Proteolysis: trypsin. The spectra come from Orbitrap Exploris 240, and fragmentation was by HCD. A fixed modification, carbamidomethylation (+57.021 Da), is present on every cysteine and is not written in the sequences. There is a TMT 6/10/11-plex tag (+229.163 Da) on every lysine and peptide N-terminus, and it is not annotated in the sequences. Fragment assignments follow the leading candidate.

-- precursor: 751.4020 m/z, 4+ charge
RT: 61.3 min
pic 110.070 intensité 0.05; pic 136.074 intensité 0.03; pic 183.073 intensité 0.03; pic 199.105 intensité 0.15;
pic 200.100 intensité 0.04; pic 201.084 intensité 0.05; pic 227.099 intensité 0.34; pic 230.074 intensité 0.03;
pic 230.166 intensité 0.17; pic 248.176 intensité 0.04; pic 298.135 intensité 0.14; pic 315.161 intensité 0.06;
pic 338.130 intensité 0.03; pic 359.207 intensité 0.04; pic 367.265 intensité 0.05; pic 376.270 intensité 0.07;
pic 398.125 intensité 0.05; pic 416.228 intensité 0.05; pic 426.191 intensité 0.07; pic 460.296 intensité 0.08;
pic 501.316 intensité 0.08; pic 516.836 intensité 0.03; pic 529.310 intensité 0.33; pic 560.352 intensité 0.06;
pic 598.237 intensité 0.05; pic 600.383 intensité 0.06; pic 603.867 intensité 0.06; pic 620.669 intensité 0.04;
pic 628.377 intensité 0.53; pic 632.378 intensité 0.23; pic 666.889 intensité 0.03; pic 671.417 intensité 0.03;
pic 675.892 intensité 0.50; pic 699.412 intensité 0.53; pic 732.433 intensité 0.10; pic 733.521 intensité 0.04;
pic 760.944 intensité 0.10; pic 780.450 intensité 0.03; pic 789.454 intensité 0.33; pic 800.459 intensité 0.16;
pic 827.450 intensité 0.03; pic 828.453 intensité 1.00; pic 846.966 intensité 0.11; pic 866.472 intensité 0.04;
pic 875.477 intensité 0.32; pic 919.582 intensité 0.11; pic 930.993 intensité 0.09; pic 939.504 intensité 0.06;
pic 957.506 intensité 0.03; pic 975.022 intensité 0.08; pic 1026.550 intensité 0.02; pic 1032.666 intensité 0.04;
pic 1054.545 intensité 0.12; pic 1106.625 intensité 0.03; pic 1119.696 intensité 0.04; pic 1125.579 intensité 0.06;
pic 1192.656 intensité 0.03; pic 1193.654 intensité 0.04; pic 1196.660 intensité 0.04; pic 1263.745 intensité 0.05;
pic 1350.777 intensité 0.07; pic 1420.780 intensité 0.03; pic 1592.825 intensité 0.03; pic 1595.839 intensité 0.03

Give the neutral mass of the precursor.
It is 3001.579 Da, since (m/z − 1.00728) × 4 gives that value.

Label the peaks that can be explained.
376.270 → y1 +K
733.521 → y2 +K
367.265 → y2(2+)
919.582 → y4 +GE
460.296 → y4(2+)
1032.666 → y5 +L
516.836 → y5(2+)
1119.696 → y6 +S
560.352 → y6(2+)
603.867 → y7(2+) +S
1263.745 → y8 +G
632.378 → y8(2+)
1350.777 → y9 +S
675.892 → y9(2+)
732.433 → y10(2+) +L
760.944 → y11(2+) +G
789.454 → y12(2+) +G
846.966 → y13(2+) +D
875.477 → y14(2+) +G
939.504 → y15(2+) +Q
975.022 → y16(2+) +A
359.207 → b1 +E
416.228 → b2 +G
529.310 → b3 +L
628.377 → b4 +V
699.412 → b5 +A
828.453 → b6 +E
1054.545 → b8 +PE
1125.579 → b9 +A
666.889 → y9-H2O(2+)
780.450 → y12-H2O(2+)
866.472 → y14-H2O(2+)
930.993 → y15-NH3(2+)
501.316 → a3
600.383 → a4
671.417 → a5
800.459 → a6
1026.550 → a8
183.073 → internal-AE-H2O
199.105 → internal-EP-CO
200.100 → internal-AQ
201.084 → internal-AE
227.099 → internal-EP
230.074 → internal-GDG
298.135 → internal-AEP
315.161 → internal-GGLS
426.191 → internal-PEAQ
598.237 → internal-PEAQGD
230.166 → cleaved tag

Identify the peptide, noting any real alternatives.
EGLVAEPEAQGDGGLSGSSLGEKK
Confidence: 0.99
Runners-up: nothing close

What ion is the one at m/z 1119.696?
You are looking at y6 at m/z 1119.696, which corresponds to the last 6 residues (SLGEKK), charge 1+.

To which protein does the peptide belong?
Proline-rich coiled-coil 2B (Prrc2b, F8WHT3), residues 1401 to 1424.

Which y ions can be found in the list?
y1, y2, y4, y5, y6, y7, y8, y9, y10, y11, y12, y13, y14, y15 and y16.